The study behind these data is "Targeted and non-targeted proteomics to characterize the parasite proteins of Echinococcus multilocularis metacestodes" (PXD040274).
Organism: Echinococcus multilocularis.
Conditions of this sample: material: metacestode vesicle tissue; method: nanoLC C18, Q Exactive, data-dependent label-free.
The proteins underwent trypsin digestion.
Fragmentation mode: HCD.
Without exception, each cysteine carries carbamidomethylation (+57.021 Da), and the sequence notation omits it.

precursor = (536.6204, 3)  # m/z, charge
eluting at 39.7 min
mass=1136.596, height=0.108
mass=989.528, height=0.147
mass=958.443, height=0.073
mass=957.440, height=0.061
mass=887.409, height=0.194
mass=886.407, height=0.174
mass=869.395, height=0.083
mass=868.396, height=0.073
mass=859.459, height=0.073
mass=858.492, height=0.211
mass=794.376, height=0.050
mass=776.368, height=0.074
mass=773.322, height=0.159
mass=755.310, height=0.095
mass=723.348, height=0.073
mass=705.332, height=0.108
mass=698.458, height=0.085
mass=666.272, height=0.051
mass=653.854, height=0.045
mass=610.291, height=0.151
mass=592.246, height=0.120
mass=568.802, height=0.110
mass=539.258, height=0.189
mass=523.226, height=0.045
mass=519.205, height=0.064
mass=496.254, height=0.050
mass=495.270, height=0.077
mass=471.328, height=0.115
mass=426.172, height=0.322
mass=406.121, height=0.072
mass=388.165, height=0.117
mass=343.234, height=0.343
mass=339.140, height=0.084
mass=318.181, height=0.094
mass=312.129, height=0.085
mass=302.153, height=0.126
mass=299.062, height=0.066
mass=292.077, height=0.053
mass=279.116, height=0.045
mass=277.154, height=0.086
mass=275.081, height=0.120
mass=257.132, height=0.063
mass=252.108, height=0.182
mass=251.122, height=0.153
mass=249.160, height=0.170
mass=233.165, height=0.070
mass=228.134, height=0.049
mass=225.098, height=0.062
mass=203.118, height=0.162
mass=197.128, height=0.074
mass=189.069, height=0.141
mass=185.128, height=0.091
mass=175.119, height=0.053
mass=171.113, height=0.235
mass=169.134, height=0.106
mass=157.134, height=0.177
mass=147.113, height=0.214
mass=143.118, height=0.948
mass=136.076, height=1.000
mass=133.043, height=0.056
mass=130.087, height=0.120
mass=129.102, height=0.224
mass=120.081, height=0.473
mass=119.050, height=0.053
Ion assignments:
| m/z | ion |
|---|---|
| 147.113 | y(1) |
| 343.234 | y(3) |
| 471.328 | y(4) |
| 698.458 | y(6) |
| 858.492 | y(7) |
| 989.528 | y(8) |
| 495.270 | y(8)++ |
| 1136.596 | y(9) |
| 568.802 | y(9)++ |
| 653.854 | y(11)++ |
| 171.113 | b(2) |
| 302.153 | b(3) |
| 129.102 | y(1)-H2O |
| 130.087 | y(1)-NH3 |
| 143.118 | a(2) |
| 318.181 | internal GIF |
| 388.165 | internal CNL |
| 406.121 | internal MCN |
| 519.205 | internal MCNL |
| 120.081 | imm F |
| 133.043 | imm C(cam) |
Ranking:
1. GLMGIFMCNLKPVK: firm, 99%
PTMs: only the fixed ones
Molecular formula: C72H122N18O17S3
Mass error: -0.2 ppm
Cleavages seen: 9 of 13
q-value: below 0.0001
Taxon: Echinococcus multilocularis